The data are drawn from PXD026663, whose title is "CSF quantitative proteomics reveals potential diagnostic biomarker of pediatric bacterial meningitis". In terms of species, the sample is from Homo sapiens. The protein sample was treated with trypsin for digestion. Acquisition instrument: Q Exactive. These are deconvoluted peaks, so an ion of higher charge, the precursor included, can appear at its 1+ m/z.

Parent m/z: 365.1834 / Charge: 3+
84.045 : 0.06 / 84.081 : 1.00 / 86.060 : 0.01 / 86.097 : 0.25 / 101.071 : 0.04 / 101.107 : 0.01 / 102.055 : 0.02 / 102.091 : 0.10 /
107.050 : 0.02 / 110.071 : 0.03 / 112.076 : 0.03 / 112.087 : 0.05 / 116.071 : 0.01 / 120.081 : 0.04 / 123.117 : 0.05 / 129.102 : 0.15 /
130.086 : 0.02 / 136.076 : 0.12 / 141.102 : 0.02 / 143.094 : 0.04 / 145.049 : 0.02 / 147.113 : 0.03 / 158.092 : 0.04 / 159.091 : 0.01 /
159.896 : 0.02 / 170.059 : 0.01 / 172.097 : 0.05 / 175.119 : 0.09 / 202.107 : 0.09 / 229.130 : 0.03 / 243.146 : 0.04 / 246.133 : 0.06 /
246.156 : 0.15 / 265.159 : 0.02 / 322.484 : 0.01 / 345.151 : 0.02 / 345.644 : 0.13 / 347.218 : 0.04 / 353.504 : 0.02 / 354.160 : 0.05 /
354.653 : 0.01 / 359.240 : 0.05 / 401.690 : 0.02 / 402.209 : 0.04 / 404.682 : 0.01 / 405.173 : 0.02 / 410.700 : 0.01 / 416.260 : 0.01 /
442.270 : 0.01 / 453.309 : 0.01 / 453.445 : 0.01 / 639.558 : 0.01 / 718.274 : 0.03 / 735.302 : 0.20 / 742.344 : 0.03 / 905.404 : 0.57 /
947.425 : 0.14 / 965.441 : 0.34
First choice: KYLYEIAR and a calcium ion in place of two protons (+37.947 Da), position not fixed by the fragments
Confidence: 90%
Alternatives: nothing close
Peak identities: 84.081 [K-NH3 immonium]; 965.441 [y7+]; 86.097 [L/I immonium]; 735.302 [b5+]; 246.156 [y2+]; 947.425 [y7-H2O+]; 136.076 [Y immonium]; 175.119 [y1+]; 359.240 [y3+]; 112.087 [R-NH3 immonium]; 158.092 [y1-NH3+]; 229.130 [y2-NH3+]; 718.274 [b5-NH3+]; 345.151 [y5++]; 401.690 [y6++]; 322.484 [y7+++]; 101.107 [a1+]